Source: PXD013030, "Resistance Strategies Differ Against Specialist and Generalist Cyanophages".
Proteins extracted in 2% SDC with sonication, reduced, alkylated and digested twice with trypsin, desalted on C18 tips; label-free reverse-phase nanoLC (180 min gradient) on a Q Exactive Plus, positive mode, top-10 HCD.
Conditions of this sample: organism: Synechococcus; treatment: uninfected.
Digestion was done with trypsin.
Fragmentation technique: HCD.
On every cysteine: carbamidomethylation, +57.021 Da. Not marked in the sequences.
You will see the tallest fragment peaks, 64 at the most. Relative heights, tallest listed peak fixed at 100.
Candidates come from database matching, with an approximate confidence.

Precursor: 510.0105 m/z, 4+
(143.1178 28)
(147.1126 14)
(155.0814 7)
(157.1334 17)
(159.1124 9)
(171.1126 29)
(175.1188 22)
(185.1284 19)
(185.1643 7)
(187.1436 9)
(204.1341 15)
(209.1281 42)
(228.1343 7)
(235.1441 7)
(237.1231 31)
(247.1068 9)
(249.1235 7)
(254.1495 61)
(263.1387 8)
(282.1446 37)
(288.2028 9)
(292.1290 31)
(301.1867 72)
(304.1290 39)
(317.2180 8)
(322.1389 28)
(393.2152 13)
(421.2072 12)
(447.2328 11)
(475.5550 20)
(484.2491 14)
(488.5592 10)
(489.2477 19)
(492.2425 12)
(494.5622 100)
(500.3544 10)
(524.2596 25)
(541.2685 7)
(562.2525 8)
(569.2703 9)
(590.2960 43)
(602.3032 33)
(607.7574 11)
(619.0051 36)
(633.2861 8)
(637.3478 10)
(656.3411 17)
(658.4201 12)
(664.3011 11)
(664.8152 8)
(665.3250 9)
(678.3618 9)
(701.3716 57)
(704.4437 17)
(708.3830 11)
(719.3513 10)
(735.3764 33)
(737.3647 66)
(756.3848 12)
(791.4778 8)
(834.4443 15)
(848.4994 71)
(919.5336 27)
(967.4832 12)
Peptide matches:
1) HAPAFLAFTNPTTN[Deamidated]SYKR (confidence 60%)
Annotated peaks:
175.1188,y1
484.2491,y8(2+)
524.2596,b5
541.2685,y9(2+)
637.3478,b6
665.3250,y11(2+)
708.3830,b7
967.4832,y8